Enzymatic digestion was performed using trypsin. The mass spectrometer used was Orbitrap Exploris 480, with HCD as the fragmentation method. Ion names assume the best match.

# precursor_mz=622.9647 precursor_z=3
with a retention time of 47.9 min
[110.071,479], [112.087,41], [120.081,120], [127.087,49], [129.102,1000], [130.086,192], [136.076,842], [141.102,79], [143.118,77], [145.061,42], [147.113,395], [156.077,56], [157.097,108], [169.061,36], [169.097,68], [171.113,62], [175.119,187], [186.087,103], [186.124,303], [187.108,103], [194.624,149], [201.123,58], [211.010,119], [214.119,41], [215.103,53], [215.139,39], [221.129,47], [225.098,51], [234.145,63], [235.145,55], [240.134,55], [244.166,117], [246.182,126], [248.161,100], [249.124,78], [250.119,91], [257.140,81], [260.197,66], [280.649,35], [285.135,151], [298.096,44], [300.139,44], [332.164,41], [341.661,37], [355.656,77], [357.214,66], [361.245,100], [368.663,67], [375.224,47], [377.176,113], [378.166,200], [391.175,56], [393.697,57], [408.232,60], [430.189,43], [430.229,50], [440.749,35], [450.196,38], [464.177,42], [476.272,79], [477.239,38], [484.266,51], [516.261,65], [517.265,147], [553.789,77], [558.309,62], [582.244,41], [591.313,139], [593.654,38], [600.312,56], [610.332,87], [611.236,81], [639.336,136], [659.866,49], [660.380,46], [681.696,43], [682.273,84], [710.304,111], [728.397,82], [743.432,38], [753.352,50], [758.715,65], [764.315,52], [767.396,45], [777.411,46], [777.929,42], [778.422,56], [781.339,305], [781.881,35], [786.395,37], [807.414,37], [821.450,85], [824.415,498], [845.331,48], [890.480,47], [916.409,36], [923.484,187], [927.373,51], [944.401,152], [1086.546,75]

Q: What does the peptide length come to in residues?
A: 16 residues long.

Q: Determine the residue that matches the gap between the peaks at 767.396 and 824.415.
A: gap=57.019; residue=glycine (G); residue mass=57.021

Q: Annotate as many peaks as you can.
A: 110.071 = imm. H, 129.102 = y1-H2O, 130.086 = y1-NH3, 136.076 = imm. Y, 143.118 = a2, 147.113 = y1, 171.113 = b2, 248.161 = y2, 355.656 = b6^2+, 361.245 = y3, 391.175 = b7^2+, 450.196 = b4-H2O, 464.177 = internal GQYD, 476.272 = y4, 582.244 = b5, 639.336 = y5, 710.304 = b6, 764.315 = b7-NH3, 767.396 = y6, 781.339 = b7, 824.415 = y7, 916.409 = a8, 923.484 = y8, 927.373 = b8-NH3, 944.401 = b8, 1086.546 = y9

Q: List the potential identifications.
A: VAC[+57.0215]HNQAYVGQYDLTK (confidence 99%)

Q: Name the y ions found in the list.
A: y1, y2, y3, y4, y5, y6, y7, y8 and y9.

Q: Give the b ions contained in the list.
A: b2, b5, b6, b7 and b8.

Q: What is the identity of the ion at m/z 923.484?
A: The peak at m/z 923.484 comes from y8, that is, the last 8 residues (VGQYDLTK), charge 1+.